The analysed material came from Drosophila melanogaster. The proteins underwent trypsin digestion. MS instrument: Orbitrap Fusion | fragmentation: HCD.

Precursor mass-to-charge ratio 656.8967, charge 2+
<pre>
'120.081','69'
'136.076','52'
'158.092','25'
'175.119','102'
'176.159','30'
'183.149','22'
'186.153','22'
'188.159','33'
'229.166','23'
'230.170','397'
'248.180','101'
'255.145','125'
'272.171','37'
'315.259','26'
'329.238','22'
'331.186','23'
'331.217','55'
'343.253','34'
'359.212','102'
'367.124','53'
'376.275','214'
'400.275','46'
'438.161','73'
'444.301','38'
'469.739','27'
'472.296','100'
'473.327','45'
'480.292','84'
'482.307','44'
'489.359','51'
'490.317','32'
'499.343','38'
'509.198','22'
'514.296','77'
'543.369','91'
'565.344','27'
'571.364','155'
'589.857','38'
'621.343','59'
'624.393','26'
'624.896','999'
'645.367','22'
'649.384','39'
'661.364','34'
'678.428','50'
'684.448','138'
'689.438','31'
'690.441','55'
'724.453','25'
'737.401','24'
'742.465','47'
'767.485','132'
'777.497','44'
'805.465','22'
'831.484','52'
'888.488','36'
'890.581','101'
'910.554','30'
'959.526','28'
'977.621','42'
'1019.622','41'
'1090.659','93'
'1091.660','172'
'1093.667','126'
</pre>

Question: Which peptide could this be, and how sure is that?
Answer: (+229.16)-ELVLM(+15.99)PLPR (prob. 99%)

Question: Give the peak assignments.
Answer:
158.092  y1-NH3
175.119  y1
230.170  whole tag
255.145  y2-NH3
272.171  y2
331.217  a1
359.212  b1
444.301  a2
472.296  b2
482.307  y4
543.369  a3
565.344  y5-CH4SO
571.364  b3
624.896  p-CH4SO(2+)
678.428  y6-CH4SO
684.448  b4
767.485  b5-CH4SO
777.497  y7-CH4SO
831.484  b5
890.581  y8-CH4SO
977.621  b7-CH4SO

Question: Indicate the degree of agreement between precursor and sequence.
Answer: The calculated m/z comes out at 656.8966, for an error of +0.1 ppm.

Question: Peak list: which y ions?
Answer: y1, y2 and y4.

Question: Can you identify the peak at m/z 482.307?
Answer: m/z 482.307 is assigned as y4, that is, the last 4 residues (PLPR), charge 1+.

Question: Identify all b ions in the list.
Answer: b1, b2, b3, b4 and b5.